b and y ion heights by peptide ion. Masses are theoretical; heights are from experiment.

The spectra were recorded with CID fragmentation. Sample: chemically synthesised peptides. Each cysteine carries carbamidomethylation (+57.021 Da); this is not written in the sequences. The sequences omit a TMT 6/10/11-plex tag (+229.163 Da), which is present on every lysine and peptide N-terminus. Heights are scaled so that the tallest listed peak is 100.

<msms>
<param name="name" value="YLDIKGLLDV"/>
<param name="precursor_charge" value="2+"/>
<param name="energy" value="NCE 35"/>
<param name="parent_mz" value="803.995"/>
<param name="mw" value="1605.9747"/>
<mz_values>393.234 506.318 546.347 574.858 621.345 631.400 687.942 734.429 745.455 873.561 986.645 1101.672 1214.756</mz_values>
<intensity_values>3 3 8 6 23 19 16 2 100 3 16 3 3</intensity_values>
<assignment>"b1" "b2" "b5²⁺" "b6²⁺" "b3" "b7²⁺" "b8²⁺" "b4" "b9²⁺" "y6" "y7" "y8" "y9"</assignment>
</msms>

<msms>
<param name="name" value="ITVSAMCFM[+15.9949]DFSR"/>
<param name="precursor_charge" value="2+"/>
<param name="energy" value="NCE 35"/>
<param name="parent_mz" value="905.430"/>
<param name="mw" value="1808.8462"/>
<mz_values>343.254 409.219 444.302 543.370 630.402 701.440 818.350 832.480 992.511 1267.490 1401.641 1467.607</mz_values>
<intensity_values>67 100 33 33 33 67 33 67 33 67 33 67</intensity_values>
<assignment>"b1" "y3" "b2" "b3" "b4" "b5" "y6" "b6" "b7" "y10" "b10" "y12"</assignment>
</msms>

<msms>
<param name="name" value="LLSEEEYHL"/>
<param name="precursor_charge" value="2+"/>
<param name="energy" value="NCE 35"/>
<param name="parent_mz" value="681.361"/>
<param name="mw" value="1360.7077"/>
<mz_values>269.161 343.254 432.224 456.338 543.370 561.267 615.814 690.309 801.456 906.384 930.498 1019.468 1093.562</mz_values>
<intensity_values>16 3 12 4 4 4 100 2 13 2 55 3 91</intensity_values>
<assignment>"y2" "b1" "y3" "b2" "b3" "y4" "b8²⁺" "y5" "b5" "y7" "b6" "y8" "b7"</assignment>
</msms>

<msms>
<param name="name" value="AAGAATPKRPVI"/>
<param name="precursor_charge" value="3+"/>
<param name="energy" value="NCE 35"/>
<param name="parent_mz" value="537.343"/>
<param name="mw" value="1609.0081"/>
<mz_values>301.207 328.223 372.244 469.821 500.303 520.345 555.863 563.853 571.340 619.893 641.903 655.411 672.388 690.430 938.635</mz_values>
<intensity_values>3 2 2 3 100 2 1 6 8 8 3 12 8 7 2</intensity_values>
<assignment>"b1" "y3" "b2" "y6²⁺" "b4" "y7²⁺" "y8²⁺" "b8²⁺" "b5" "y10²⁺" "b9²⁺" "y11²⁺" "b6" "b10²⁺" "y6"</assignment>
</msms>